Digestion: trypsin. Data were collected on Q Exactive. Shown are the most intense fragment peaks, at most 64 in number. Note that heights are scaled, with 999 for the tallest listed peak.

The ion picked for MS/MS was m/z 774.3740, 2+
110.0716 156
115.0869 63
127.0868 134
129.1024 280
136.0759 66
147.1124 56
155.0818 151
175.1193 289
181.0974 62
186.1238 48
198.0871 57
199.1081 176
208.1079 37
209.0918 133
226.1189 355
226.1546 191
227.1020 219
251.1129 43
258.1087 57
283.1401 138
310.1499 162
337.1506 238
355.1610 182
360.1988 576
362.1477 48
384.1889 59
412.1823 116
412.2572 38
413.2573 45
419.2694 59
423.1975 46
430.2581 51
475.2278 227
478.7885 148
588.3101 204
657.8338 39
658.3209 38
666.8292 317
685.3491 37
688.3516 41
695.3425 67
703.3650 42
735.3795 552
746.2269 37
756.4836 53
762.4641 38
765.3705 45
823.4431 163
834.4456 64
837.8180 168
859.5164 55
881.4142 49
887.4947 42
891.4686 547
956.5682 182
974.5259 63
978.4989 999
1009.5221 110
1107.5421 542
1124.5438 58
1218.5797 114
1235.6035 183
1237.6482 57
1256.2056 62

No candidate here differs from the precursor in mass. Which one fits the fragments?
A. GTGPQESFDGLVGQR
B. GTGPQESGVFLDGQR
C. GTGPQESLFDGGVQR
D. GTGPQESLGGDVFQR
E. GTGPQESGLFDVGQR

Best fit: B
For the b and y ions, the match counts are 8 for A, 12 for B, 7 for C, 7 for D and 9 for E.

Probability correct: 0.99
Identified fragments: {"127.09": "GP-CO internal", "155.08": "GP internal", "175.12": "y1", "198.09": "b3-H2O", "226.12": "PQ internal", "258.11": "QE internal", "283.14": "GPQ internal", "337.15": "PQE-H2O internal", "355.16": "PQE internal", "360.20": "y3", "384.19": "TGPQ internal", "412.18": "GPQE internal", "423.20": "b5-H2O", "475.23": "y4", "588.31": "y5", "658.32": "y12-NH3^2", "666.83": "y12^2", "695.34": "y13^2", "735.38": "y6", "765.37": "precursor-H2O^2", "834.45": "y7", "891.47": "y8", "978.50": "y9", "1107.54": "y10", "1218.58": "y11-NH3", "1235.60": "y11"}